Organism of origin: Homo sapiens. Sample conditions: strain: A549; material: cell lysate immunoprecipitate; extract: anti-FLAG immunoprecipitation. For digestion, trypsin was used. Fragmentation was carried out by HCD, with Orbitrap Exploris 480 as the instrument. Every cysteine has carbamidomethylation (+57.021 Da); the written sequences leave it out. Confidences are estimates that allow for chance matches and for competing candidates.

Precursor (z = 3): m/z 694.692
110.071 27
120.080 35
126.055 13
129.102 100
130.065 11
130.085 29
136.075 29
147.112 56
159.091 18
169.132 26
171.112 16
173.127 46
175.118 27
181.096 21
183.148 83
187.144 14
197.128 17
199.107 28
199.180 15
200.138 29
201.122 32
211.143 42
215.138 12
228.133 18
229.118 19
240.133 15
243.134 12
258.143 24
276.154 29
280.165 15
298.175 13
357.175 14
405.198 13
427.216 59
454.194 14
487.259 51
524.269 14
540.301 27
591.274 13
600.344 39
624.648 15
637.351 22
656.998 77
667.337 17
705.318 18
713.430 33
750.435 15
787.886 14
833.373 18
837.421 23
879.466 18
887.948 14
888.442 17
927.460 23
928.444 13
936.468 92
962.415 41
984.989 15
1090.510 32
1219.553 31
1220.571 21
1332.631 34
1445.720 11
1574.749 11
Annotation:
147.11: y(1) +K
276.15: y(2) +E
405.20: y(3) +E
591.27: y(4) +W
705.32: y(5) +N
833.37: y(6) +Q
962.42: y(7) +E
1090.51: y(8) +K
1219.55: y(9) +E
1332.63: y(10) +I
1445.72: y(11) +I
1574.75: y(12) +E
787.89: y(12)(2+)
837.42: y(13)(2+) +V
887.95: y(14)(2+) +T
936.47: y(15)(2+) +P
624.65: y(15)(3+)
984.99: y(16)(2+) +P
657.00: y(16)(3+)
211.14: b(2) +LP
637.35: b(6)
750.44: b(7) +I
129.10: y(1)-18
130.09: y(1)-17
258.14: y(2)-18
927.46: y(15)-18(2+)
183.15: a(2)
171.11: internal-PT-28
173.13: internal-TV-28
181.10: internal-PT-18
199.11: internal-PT
201.12: internal-TV
215.14: internal-EI-28
229.12: internal-VE
243.13: internal-EI
280.17: internal-PTV-18
298.18: internal-PTV
427.22: internal-PTVE
524.27: internal-PPTVE
540.30: internal-PTVEI
159.09: imm. W
888.44: y(14)(2+) M+1
Hits:
1. LPPTVEIIEKEQNWEEK (confident, 99%)
Mods: none
Molecular formula: C94H148N22O31
Monoisotopic mass: 2081.0681 Da
Bond coverage: 16 of 16
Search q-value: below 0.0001
Protein match: Spindle and centriole-associated protein 1 (SPICE1, Q8N0Z3)
Position in protein: 566-582
Taxon: Homo sapiens
Neutral mass: 2081.054 Da
Residues whose order the peaks leave open: none